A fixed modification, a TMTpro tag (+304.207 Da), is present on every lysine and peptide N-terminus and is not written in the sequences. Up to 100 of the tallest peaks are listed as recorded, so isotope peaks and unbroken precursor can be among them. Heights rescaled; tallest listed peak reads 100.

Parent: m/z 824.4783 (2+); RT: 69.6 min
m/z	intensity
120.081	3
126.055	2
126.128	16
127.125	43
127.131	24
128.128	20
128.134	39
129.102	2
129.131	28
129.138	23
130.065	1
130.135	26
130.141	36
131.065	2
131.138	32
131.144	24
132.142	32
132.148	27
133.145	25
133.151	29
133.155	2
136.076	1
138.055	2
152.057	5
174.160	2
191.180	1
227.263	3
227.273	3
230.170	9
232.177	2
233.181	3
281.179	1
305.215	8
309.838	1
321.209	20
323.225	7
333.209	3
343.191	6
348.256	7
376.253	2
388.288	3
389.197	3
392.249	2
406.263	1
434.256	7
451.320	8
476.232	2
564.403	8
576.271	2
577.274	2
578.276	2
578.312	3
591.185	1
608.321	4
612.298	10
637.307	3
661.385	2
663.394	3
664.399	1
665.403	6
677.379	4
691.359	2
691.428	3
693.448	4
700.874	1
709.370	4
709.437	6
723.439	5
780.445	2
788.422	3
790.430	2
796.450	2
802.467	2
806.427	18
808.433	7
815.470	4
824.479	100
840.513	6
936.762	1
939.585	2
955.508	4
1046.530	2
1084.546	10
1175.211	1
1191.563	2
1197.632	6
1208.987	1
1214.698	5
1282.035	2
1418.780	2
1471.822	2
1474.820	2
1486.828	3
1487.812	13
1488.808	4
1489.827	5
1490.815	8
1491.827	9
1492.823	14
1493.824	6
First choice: ESSTVFELK, probability 99%
Modifications: only the fixed ones | Chemical formula: C62[13C]14H124N12[15N]4O23 | Monoisotopic mass: 1646.9376 Da | Intensity explained: 71% | Bond coverage: 7 of 8 | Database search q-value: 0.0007 | Protein's organism: Homo sapiens
Fragment annotation: 120.081 = F immonium; 126.128 = reporter; 127.125 = reporter; 127.131 = reporter; 128.128 = reporter; 128.134 = reporter; 129.131 = reporter; 129.138 = reporter; 130.135 = reporter; 130.141 = reporter; 131.138 = reporter; 131.144 = reporter; 132.142 = reporter; 132.148 = reporter; 133.145 = reporter; 133.151 = reporter; 133.155 = reporter; 305.215 = whole tag; 406.263 = a_1; 434.256 = b_1; 451.320 = y_1; 564.403 = y_2; 608.321 = b_3; 691.359 = b_4-H2O; 693.448 = y_3; 709.370 = b_4; 780.445 = a_5; 790.430 = b_5-H2O; 808.433 = b_5; 815.470 = precursor-H2O^2; 824.479 = precursor^2; 840.513 = y_4; 939.585 = y_5; 955.508 = b_6; 1084.546 = b_7; 1197.632 = b_8; 1214.698 = y_8

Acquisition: Taxonomy: Homo sapiens. The study asks how MEK inhibition changes the repertoire of MHC-I-presented peptides in NRAS or BRAF mutant melanoma cell lines. Quantitative immunopeptidomics, with ubiquitination and protein expression profiling, compared MEK inhibitor-treated cells with controls to find upregulated tumor antigens that can then be targeted with pMHC-specific T cell engagers and antibody drug conjugates. MHC-I peptide immunoprecipitation from melanoma cell lines treated with MEK inhibitors (binimetinib or trametinib), multiplexed quantitative LC-MS/MS on Orbitrap Q Exactive HF-X or Orbitrap Exploris 480. Sample conditions: strain: SK-MEL-28; material: melanoma cells. The protease used was trypsin. Fragmentation was carried out by HCD, with Orbitrap Exploris 480 as the instrument.